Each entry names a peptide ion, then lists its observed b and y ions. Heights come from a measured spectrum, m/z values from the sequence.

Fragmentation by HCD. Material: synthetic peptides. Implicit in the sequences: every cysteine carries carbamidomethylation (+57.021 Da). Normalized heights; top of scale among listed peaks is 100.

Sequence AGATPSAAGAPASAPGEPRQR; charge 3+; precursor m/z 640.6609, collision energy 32
{129.066, 3} (b2+)
{175.119, 3} (y1+)
{200.103, 11} (b3+)
{278.669, 2} (y4++)
{301.151, 10} (b4+)
{303.178, 1} (y2+)
{420.228, 2} (y7++)
{455.746, 1} (y8++)
{499.262, 1} (y9++)
{556.331, 5} (y4+)
{583.307, 27} (y11++)
{618.826, 4} (y12++)
{647.337, 24} (y13++)
{682.855, 25} (y14++)
{718.374, 21} (y15++)
{761.890, 28} (y16++)
{810.416, 100} (y17++)
{839.448, 3} (y7+)
{860.940, 2} (y18++)
{1165.607, 2} (y11+)

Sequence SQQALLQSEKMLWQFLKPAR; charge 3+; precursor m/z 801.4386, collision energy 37
{175.119, 62} (y1+)
{216.098, 94} (b2+)
{343.209, 100} (y3+)
{344.156, 41} (b3+)
{415.194, 37} (b4+)
{471.304, 38} (y4+)
{523.301, 15} (y8++)
{528.278, 15} (b5+)
{584.388, 39} (y5+)
{731.456, 81} (y6+)
{817.448, 19} (y13++)
{859.515, 67} (y7+)
{881.477, 19} (y14++)
{938.019, 24} (y15++)
{994.561, 20} (y16++)
{1045.594, 79} (y8+)
{1158.678, 60} (y9+)
{1289.719, 45} (y10+)
{1417.814, 23} (y11+)
{1633.888, 31} (y13+)

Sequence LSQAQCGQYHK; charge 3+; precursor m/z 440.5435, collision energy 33
{147.113, 34} (y1+)
{201.123, 26} (b2+)
{284.172, 58} (y2+)
{329.182, 6} (b3+)
{396.677, 16} (y6++)
{400.219, 6} (b4+)
{447.235, 39} (y3+)
{460.706, 7} (y7++)
{496.224, 42} (y8++)
{560.254, 5} (y9++)
{603.770, 25} (y10++)
{632.315, 65} (y5+)
{792.346, 100} (y6+)
{920.404, 27} (y7+)
{991.441, 80} (y8+)

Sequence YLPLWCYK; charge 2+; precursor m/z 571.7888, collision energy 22
{147.113, 1} (y1+)
{277.155, 20} (b2+)
{310.176, 1} (y2+)
{374.207, 1} (b3+)
{433.715, 100} (y6++)
{470.207, 1} (y3+)
{487.292, 1} (b4+)
{490.257, 2} (y7++)
{656.286, 4} (y4+)
{673.371, 1} (b5+)
{769.370, 2} (y5+)
{833.401, 1} (b6+)
{866.423, 46} (y6+)
{979.507, 1} (y7+)
{996.465, 1} (b7+)

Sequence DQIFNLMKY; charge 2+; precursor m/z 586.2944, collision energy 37
{182.081, 9} (y1+)
{244.093, 100} (b2+)
{310.176, 43} (y2+)
{357.177, 10} (b3+)
{441.217, 15} (y3+)
{504.245, 1} (b4+)
{554.301, 6} (y4+)
{618.288, 1} (b5+)
{668.344, 6} (y5+)
{731.372, 3} (b6+)
{815.412, 11} (y6+)
{928.496, 5} (y7+)

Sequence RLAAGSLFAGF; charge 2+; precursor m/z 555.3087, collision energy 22
{166.086, 49} (y1+)
{223.108, 83} (y2+)
{270.192, 1} (b2+)
{294.145, 38} (y3+)
{335.206, 6} (b7++)
{341.230, 4} (b3+)
{408.740, 46} (b8++)
{412.267, 3} (b4+)
{441.213, 15} (y4+)
{444.259, 51} (b9++)
{469.288, 2} (b5+)
{472.769, 40} (b10++)
{554.297, 3} (y5+)
{556.320, 6} (b6+)
{669.404, 54} (b7+)
{698.351, 2} (y7+)
{769.388, 2} (y8+)
{816.473, 87} (b8+)
{840.425, 1} (y9+)
{887.510, 100} (b9+)
{944.531, 56} (b10+)

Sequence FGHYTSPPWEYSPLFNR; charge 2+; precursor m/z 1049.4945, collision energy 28
{175.119, 4} (y1+)
{289.162, 4} (y2+)
{342.156, 43} (b3+)
{436.230, 3} (y3+)
{505.219, 25} (b4+)
{606.267, 23} (b5+)
{646.367, 14} (y5+)
{693.299, 55} (b6+)
{703.349, 22} (y11++)
{733.399, 11} (y6+)
{746.865, 1} (y12++)
{790.352, 5} (b7+)
{878.920, 3} (y14++)
{887.405, 1} (b8+)
{896.462, 15} (y7+)
{947.450, 30} (y15++)
{975.960, 4} (y16++)
{1025.505, 8} (y8+)
{1073.484, 3} (b9+)
{1202.526, 5} (b10+)
{1211.584, 1} (y9+)
{1308.637, 16} (y10+)
{1365.590, 4} (b11+)
{1405.690, 100} (y11+)
{1452.622, 3} (b12+)
{1492.722, 24} (y12+)
{1593.770, 21} (y13+)
{1756.833, 5} (y14+)

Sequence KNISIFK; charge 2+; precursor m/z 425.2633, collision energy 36
{147.113, 69} (y1+)
{243.145, 13} (b2+)
{247.652, 1} (y4++)
{294.181, 100} (y2+)
{356.229, 10} (b3+)
{407.265, 15} (y3+)
{443.261, 14} (b4+)
{494.297, 34} (y4+)
{556.345, 11} (b5+)
{607.381, 13} (y5+)
{703.414, 2} (b6+)
{721.424, 21} (y6+)

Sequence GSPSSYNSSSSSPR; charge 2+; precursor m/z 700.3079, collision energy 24
{145.061, 1} (b2+)
{175.119, 1} (y1+)
{242.114, 1} (b3+)
{272.172, 3} (y2+)
{329.146, 2} (b4+)
{359.204, 2} (y3+)
{416.178, 2} (b5+)
{446.236, 1} (y4+)
{492.723, 1} (y9++)
{533.268, 2} (y5+)
{536.239, 1} (y10++)
{579.241, 2} (b6+)
{579.755, 1} (y11++)
{620.300, 3} (y6+)
{628.281, 100} (y12++)
{671.797, 2} (y13++)
{693.284, 1} (b7+)
{707.332, 5} (y7+)
{780.316, 1} (b8+)
{821.375, 8} (y8+)
{867.348, 1} (b9+)
{954.380, 1} (b10+)
{984.438, 6} (y9+)
{1041.412, 1} (b11+)
{1071.470, 5} (y10+)
{1128.444, 1} (b12+)
{1158.502, 3} (y11+)
{1255.555, 1} (y12+)

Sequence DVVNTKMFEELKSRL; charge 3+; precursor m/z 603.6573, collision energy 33
{132.102, 18} (y1+)
{215.103, 100} (b2+)
{252.169, 4} (y4++)
{288.203, 5} (y2+)
{308.711, 17} (y5++)
{314.171, 13} (b3+)
{329.182, 1} (b6++)
{373.232, 4} (y6++)
{375.235, 29} (y3+)
{428.214, 3} (b4+)
{437.753, 3} (y7++)
{503.330, 39} (y4+)
{511.287, 7} (y8++)
{529.262, 4} (b5+)
{576.808, 14} (y9++)
{616.414, 18} (y5+)
{640.855, 28} (y10++)
{657.357, 2} (b6+)
{691.379, 28} (y11++)
{745.457, 14} (y6+)
{748.401, 47} (y12++)
{788.397, 3} (b7+)
{797.935, 42} (y13++)
{874.499, 13} (y7+)
{1021.568, 22} (y8+)
{1064.508, 1} (b9+)
{1152.608, 18} (y9+)
{1280.703, 1} (y10+)

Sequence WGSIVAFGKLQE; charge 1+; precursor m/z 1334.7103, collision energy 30
{244.108, 6} (b2+)
{276.119, 7} (y2+)
{331.140, 33} (b3+)
{389.203, 7} (y3+)
{444.224, 17} (b4+)
{517.298, 58} (y4+)
{543.293, 12} (b5+)
{574.320, 100} (y5+)
{614.330, 25} (b6+)
{721.388, 64} (y6+)
{761.398, 16} (b7+)
{792.425, 50} (y7+)
{818.420, 6} (b8+)
{891.493, 25} (y8+)
{946.515, 30} (b9+)
{1059.599, 85} (b10+)
{1187.657, 38} (b11+)

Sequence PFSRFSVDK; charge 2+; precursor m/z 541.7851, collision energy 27
{147.113, 92} (y1+)
{245.128, 19} (b2+)
{262.140, 45} (y2+)
{298.158, 29} (y5++)
{361.208, 6} (y3+)
{361.685, 9} (b6++)
{448.240, 6} (y4+)
{468.732, 47} (b8++)
{493.259, 24} (y8++)
{595.309, 6} (y5+)
{722.362, 10} (b6+)
{821.430, 70} (b7+)
{838.442, 32} (y7+)
{936.457, 100} (b8+)
{985.510, 25} (y8+)

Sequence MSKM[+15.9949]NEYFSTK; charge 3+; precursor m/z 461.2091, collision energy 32
{147.113, 62} (y1+)
{219.080, 12} (b2+)
{241.634, 4} (y4++)
{248.160, 53} (y2+)
{335.193, 97} (y3+)
{347.175, 4} (b3+)
{369.151, 3} (b6++)
{482.261, 100} (y4+)
{494.210, 7} (b4+)
{582.274, 22} (y9++)
{608.253, 11} (b5+)
{625.790, 62} (y10++)
{645.324, 74} (y5+)
{737.296, 8} (b6+)
{774.367, 18} (y6+)
{888.410, 32} (y7+)
{900.359, 4} (b7+)
{1035.445, 35} (y8+)

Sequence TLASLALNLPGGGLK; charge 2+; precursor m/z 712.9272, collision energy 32
{147.113, 3} (y1+)
{215.139, 48} (b2+)
{260.197, 1} (y2+)
{286.176, 15} (b3+)
{317.218, 2} (y3+)
{373.208, 9} (b4+)
{374.240, 4} (y4+)
{431.261, 4} (y5+)
{486.292, 3} (b5+)
{528.314, 100} (y6+)
{557.329, 4} (b6+)
{641.398, 20} (y7+)
{670.413, 1} (b7+)
{755.441, 37} (y8+)
{784.456, 1} (b8+)
{868.525, 44} (y9+)
{897.540, 2} (b9+)
{939.562, 55} (y10+)
{1052.646, 14} (y11+)
{1139.678, 19} (y12+)
{1210.715, 20} (y13+)